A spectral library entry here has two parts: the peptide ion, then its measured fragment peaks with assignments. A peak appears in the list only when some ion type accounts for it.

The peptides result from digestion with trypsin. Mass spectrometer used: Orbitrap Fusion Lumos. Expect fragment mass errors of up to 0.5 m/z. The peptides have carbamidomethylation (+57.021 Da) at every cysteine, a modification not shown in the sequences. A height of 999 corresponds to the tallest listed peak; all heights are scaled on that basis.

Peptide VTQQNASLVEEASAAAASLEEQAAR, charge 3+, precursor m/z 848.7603
175.05 | 999 [y1]
974.44 | 940 [y9]
1045.46 | 697 [y10]
903.47 | 567 [y8]
975.50 | 542 [y9 isotope]
816.39 | 536 [y7]
642.38 | 528 [b6]
703.35 | 523 [y6]
173.17 | 489 [a2]
574.35 | 451 [y5]
201.06 | 428 [b2]
842.36 | 421 [b8]
445.16 | 382 [y4]
1050.52 | 363 [b21^2+]
329.16 | 362 [b3]
571.33 | 354 [b5]
Estimated confidence: 99%

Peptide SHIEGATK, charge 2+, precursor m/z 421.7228
225.05 | 999 [b2]
129.11 | 627 [y1-H2O]
618.32 | 470 [y6]
147.08 | 440 [y1]
248.13 | 351 [y2]
378.25 | 308 [y7^2+]
319.20 | 269 [y3]
197.11 | 249 [a2]
110.10 | 150 [imm(H)]
595.23 | 108 [b6]
524.19 | 92 [b5]
230.14 | 90 [y2-H2O]
600.27 | 74 [y6-H2O]
358.20 | 62 [y4-H2O]
619.25 | 42 [y6 isotope]
Estimated confidence: 99%